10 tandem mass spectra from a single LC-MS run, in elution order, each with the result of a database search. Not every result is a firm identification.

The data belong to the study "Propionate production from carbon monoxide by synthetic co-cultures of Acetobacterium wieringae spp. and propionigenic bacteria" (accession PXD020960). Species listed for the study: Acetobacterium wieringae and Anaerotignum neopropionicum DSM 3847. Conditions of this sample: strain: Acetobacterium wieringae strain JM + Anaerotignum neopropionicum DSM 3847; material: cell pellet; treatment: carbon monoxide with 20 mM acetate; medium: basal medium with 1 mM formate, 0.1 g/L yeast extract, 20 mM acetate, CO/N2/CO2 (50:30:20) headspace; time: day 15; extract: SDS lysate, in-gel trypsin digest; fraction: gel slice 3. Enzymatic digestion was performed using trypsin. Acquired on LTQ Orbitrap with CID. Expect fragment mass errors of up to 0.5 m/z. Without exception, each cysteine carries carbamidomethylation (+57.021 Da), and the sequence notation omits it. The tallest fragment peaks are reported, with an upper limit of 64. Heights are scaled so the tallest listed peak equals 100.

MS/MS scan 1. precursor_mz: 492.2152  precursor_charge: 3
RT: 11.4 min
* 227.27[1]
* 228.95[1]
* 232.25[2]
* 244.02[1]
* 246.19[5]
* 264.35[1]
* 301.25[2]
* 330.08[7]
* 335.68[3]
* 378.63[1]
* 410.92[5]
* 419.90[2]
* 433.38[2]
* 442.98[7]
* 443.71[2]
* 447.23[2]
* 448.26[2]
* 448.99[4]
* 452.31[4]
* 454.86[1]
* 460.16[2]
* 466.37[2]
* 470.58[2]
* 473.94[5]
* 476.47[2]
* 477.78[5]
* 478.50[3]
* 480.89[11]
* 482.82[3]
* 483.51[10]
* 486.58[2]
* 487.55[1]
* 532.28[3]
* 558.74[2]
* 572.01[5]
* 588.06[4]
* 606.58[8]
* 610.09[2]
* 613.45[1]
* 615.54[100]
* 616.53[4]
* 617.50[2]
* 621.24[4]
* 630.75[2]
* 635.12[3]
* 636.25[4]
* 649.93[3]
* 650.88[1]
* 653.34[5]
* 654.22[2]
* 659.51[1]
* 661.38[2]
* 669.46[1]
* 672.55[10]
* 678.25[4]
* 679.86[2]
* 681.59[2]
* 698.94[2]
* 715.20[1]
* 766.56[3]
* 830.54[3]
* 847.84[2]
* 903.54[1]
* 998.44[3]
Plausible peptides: unknown
Precursor neutral mass: 1473.624 Da

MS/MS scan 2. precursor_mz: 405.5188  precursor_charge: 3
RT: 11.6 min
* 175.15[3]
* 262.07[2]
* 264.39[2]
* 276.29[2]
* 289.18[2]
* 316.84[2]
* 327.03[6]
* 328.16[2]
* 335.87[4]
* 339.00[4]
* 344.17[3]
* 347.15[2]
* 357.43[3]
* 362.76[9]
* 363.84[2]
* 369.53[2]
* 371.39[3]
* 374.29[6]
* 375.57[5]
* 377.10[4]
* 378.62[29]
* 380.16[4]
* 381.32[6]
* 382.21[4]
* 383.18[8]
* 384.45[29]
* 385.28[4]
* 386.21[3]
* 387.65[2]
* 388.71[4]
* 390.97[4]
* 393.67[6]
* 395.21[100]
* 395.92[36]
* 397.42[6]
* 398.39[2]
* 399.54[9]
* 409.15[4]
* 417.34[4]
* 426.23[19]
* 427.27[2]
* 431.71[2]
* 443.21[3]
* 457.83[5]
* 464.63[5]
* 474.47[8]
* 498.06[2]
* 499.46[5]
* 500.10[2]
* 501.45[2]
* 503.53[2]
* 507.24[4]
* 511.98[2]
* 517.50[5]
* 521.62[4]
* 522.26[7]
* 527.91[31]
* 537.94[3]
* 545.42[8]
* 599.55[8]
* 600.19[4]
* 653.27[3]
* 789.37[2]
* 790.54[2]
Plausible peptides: none found
Precursor neutral mass: 1213.535 Da

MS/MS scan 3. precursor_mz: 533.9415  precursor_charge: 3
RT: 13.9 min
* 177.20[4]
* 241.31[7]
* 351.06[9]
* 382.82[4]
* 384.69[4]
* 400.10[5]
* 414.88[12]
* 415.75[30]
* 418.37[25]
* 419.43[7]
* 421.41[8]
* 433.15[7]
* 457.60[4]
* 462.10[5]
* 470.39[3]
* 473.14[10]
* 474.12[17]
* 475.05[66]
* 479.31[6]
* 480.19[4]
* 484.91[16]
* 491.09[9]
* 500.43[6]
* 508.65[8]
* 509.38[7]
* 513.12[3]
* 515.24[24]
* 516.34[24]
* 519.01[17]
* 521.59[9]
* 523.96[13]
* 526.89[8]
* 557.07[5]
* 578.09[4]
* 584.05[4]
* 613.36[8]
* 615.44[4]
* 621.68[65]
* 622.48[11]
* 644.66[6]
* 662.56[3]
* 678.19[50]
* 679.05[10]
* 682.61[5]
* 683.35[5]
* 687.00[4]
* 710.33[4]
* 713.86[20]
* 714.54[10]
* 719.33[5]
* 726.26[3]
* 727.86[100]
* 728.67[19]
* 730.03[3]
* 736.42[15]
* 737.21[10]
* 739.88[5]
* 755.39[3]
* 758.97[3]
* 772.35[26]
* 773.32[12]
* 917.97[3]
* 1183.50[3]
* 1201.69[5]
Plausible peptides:
1) ELNLVSWNERDPK 40%
Precursor neutral mass: 1598.803 Da
Labelled peaks: {"y4": 515.24, "y7++": 473.14, "y12+++": 491.09, "b10++": 621.68, "b12++": 727.86}

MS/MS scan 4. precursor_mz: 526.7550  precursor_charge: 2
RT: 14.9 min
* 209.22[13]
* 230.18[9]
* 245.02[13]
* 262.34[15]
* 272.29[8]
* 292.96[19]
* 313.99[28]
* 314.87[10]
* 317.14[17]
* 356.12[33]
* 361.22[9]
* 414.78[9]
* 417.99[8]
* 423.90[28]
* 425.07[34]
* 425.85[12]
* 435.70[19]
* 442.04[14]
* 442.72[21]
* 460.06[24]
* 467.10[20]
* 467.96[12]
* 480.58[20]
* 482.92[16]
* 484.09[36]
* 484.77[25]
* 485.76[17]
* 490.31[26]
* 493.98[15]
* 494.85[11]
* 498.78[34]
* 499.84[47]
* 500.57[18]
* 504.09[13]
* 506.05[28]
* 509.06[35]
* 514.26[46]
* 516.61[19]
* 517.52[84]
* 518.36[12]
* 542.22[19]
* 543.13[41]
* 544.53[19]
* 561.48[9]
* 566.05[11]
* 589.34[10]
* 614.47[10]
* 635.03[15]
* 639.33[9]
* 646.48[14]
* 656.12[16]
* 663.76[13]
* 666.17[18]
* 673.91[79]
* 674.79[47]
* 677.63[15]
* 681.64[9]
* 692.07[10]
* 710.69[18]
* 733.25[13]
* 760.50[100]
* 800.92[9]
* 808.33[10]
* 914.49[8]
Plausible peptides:
1) YENGVEVSR 85%
Bond coverage: 6 of 8
Protein: DUF348 domain-containing protein (ACWI_17290, A0A1F2PII4)
Precursor neutral mass: 1051.495 Da
Labelled peaks: {"y2": 262.34, "y3": 361.22, "y4": 490.31, "y5": 589.34, "y6": 646.48, "y7": 760.50, "b2": 292.96, "p-H2O++": 517.52}

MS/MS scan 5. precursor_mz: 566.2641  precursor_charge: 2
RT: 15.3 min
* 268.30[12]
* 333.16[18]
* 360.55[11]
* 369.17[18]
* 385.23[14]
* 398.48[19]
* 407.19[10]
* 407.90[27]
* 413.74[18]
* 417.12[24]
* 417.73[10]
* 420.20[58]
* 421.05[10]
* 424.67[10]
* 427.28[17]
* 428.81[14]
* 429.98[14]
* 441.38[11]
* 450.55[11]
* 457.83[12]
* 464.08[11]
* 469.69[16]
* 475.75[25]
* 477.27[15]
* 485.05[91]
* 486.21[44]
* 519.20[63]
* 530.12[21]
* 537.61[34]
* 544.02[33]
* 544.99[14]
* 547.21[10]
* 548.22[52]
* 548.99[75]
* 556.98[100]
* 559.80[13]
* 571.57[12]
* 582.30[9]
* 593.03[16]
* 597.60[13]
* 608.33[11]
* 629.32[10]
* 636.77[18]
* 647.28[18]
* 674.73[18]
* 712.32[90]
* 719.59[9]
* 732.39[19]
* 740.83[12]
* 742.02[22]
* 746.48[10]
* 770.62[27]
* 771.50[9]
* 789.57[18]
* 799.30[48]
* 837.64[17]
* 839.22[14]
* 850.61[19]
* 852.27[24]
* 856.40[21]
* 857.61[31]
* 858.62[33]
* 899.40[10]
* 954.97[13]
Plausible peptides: not identified
Precursor neutral mass: 1130.514 Da

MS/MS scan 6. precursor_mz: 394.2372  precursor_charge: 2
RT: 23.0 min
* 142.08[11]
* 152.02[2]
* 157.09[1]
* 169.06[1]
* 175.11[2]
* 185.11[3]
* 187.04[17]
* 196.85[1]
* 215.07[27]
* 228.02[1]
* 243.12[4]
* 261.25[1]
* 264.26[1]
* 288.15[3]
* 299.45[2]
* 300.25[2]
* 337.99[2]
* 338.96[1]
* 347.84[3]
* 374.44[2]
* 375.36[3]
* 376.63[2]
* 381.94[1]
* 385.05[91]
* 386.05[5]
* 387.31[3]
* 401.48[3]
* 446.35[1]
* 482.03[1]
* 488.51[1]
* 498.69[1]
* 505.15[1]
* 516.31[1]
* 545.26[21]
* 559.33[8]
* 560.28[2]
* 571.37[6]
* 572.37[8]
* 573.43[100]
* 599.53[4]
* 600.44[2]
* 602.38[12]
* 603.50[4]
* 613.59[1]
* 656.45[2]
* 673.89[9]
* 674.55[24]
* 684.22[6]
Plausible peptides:
1) ITGDILR 90%
Bond coverage: 4 of 6
Precursor neutral mass: 786.460 Da
Labelled peaks: {"y2": 288.15, "y3": 401.48, "y5": 573.43, "y6": 674.55, "b2": 215.07, "b4": 387.31, "y6-H2O": 656.45, "a2": 187.04, "p-H2O++": 385.05}

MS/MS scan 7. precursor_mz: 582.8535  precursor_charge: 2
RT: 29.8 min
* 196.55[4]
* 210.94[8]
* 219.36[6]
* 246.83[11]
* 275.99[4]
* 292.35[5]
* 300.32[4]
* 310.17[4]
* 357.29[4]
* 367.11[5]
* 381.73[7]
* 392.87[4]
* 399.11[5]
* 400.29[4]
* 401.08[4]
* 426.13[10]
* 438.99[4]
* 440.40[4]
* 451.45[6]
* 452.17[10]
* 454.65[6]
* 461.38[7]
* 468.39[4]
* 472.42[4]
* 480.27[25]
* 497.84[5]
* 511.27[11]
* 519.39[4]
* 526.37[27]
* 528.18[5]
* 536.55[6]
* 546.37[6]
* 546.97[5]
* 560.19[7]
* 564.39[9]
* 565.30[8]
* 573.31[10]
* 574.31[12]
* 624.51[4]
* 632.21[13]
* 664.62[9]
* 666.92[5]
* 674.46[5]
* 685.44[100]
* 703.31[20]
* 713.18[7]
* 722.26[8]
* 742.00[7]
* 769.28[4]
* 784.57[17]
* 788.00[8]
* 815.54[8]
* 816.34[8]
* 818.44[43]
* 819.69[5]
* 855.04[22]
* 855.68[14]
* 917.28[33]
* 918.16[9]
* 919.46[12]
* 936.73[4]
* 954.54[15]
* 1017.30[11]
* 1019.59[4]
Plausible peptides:
1) LPVAVPAGVDVK 95%
Bond coverage: 6 of 11
Protein: Large ribosomal subunit protein uL6 (rplF, A0A136WCT2)
Precursor neutral mass: 1163.692 Da
Labelled peaks: {"y7": 685.44, "y8": 784.57, "y9": 855.68, "y10": 954.54, "y11++": 526.37, "b3": 310.17, "b5": 480.27, "b10": 919.46, "a5": 452.17}

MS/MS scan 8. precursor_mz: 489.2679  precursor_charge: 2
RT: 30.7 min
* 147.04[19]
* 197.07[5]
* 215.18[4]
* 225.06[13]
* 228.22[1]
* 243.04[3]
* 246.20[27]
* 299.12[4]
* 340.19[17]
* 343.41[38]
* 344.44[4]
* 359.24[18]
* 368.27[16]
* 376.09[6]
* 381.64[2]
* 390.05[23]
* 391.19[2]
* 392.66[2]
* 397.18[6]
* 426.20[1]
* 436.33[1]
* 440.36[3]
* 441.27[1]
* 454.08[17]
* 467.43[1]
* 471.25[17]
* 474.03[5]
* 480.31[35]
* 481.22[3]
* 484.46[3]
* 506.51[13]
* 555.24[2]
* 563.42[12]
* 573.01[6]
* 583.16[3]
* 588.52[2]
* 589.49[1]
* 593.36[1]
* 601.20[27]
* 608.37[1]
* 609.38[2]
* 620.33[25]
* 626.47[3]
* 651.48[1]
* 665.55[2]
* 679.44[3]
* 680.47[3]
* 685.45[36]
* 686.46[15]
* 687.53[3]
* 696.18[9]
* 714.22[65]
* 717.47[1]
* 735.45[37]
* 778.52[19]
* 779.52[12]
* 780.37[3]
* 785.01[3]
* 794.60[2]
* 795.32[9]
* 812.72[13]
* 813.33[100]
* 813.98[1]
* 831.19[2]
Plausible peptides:
1) ELDGGFIVK 98%
Bond coverage: 7 of 8
Protein: V-type proton ATPase subunit E (atpE, A0A136WD25)
Precursor neutral mass: 976.521 Da
Labelled peaks: {"y1": 147.04, "y2": 246.20, "y3": 359.24, "y4": 506.51, "y5": 563.42, "y6": 620.33, "y7": 735.45, "y7++": 368.27, "b2": 243.04, "b2-H2O": 225.06, "b3-H2O": 340.19, "b4-H2O": 397.18, "b6-H2O": 601.20, "a2": 215.18, "p-H2O++": 480.31}

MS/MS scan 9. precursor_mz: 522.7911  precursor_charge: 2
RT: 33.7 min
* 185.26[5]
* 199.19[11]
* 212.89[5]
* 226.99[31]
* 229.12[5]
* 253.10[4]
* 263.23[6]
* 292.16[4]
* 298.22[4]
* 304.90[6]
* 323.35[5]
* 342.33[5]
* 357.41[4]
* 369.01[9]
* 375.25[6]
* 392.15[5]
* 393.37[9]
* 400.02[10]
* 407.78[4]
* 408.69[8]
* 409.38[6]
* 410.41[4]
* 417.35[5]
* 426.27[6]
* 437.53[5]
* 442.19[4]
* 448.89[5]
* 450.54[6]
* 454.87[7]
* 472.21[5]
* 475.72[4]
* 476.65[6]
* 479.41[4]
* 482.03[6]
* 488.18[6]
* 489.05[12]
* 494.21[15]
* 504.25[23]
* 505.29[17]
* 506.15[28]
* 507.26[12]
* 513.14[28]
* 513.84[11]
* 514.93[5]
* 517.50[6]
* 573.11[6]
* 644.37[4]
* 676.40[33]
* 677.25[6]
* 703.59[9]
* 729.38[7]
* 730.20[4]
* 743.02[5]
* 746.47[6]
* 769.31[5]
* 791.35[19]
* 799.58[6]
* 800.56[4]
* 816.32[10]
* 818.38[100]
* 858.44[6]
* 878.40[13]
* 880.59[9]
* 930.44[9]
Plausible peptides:
1) LIDWQIEK 40%
Precursor neutral mass: 1043.568 Da
Labelled peaks: {"y5": 703.59, "y6": 818.38, "b2": 226.99, "b3": 342.33, "b6": 769.31, "b7-H2O": 880.59, "a2": 199.19, "p-H2O++": 513.84}

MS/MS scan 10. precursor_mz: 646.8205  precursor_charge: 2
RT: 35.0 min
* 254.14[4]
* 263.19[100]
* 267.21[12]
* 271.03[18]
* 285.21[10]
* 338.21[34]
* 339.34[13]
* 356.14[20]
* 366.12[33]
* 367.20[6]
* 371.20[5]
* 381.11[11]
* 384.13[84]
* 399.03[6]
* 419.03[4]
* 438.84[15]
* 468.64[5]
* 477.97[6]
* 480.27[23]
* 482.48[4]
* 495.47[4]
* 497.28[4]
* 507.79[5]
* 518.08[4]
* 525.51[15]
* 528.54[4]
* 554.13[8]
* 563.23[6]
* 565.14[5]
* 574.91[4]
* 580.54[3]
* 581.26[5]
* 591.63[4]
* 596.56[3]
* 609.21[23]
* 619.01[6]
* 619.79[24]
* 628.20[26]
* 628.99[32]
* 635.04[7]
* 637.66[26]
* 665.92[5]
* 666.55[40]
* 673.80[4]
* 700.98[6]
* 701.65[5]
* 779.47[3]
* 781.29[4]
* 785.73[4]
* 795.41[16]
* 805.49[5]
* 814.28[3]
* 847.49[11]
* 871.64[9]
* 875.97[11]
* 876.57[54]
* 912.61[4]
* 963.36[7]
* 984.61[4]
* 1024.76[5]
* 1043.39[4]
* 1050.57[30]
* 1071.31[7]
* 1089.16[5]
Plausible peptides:
1) ELSSPLGEFEGK 98%
Bond coverage: 7 of 11
Protein: Putative redox-active protein (CLNEO_02810, A0A136WID2)
Precursor neutral mass: 1291.626 Da
Labelled peaks: {"y4": 480.27, "y5": 609.21, "y6": 666.55, "y7": 779.47, "y8": 876.57, "y8++": 438.84, "y9++": 482.48, "y10": 1050.57, "b8-H2O": 795.41, "p-H2O++": 637.66}